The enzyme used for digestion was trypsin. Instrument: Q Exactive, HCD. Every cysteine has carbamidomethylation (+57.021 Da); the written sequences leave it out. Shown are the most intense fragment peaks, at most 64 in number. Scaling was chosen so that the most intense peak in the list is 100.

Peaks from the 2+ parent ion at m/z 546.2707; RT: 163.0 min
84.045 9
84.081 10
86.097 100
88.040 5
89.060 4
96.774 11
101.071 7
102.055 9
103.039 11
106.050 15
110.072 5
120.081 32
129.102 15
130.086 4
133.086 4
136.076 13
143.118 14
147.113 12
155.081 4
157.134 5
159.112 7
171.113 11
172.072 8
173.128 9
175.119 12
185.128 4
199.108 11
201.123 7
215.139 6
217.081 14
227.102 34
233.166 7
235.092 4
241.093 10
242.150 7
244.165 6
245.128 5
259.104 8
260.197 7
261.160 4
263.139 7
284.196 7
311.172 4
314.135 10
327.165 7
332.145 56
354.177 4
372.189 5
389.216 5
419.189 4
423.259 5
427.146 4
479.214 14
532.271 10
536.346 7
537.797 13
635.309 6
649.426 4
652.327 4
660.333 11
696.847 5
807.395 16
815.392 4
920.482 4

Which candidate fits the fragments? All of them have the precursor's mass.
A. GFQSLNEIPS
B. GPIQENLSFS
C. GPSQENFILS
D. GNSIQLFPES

Option D. The b and y ions that match come to 1 for A, 2 for B, 2 for C and 8 for D.

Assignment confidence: 0.99
Peak identities: 86.097 is imm(L/I); 332.145 is y3; 227.102 is internal PE; 120.081 is imm(F); 106.050 is y1; 479.214 is y4; 217.081 is y2-H2O; 199.108 is internal PE-CO; 241.093 is b3-H2O; 314.135 is y3-H2O; 102.055 is imm(E); 84.045 is imm(E-H2O); 173.128 is internal SI-CO; 259.104 is b3; 172.072 is b2; 242.150 is internal IQ; 101.071 is imm(Q); 233.166 is internal LF-CO; 201.123 is internal SI; 389.216 is internal QLF; 372.189 is b4; 245.128 is internal FP; 88.040 is y1-H2O; 261.160 is internal LF; 354.177 is b4-H2O; 235.092 is y2; 920.482 is y8